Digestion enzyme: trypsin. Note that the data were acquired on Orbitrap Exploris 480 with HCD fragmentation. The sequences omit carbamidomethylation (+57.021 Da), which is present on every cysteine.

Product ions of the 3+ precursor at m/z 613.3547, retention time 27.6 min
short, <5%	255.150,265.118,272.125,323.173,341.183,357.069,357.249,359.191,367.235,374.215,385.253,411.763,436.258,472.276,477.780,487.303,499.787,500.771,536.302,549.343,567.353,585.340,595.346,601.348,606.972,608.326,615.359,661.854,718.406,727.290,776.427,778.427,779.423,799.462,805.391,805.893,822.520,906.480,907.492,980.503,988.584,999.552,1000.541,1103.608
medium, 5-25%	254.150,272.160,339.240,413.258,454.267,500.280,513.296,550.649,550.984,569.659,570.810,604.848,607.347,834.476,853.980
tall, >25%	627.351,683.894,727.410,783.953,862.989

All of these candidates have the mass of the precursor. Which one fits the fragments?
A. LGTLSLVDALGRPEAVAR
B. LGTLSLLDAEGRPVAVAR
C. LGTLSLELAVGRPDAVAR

B

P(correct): 0.99
Fragment ions: 254.150 = b3-H2O | 272.160 = b3 | 359.191 = internal GTLS | 367.235 = b4-H2O | 413.258 = y8++ | 454.267 = b5-H2O | 472.276 = b5 | 477.780 = y9++ | 513.296 = y10++ | 567.353 = b6-H2O | 570.810 = y11++ | 607.347 = p-H2O+++ | 627.351 = y12++ | 683.894 = y13++ | 718.406 = y14-H2O++ | 727.410 = y14++ | 783.953 = y15++ | 834.476 = y16++ | 853.980 = y17-H2O++ | 862.989 = y17++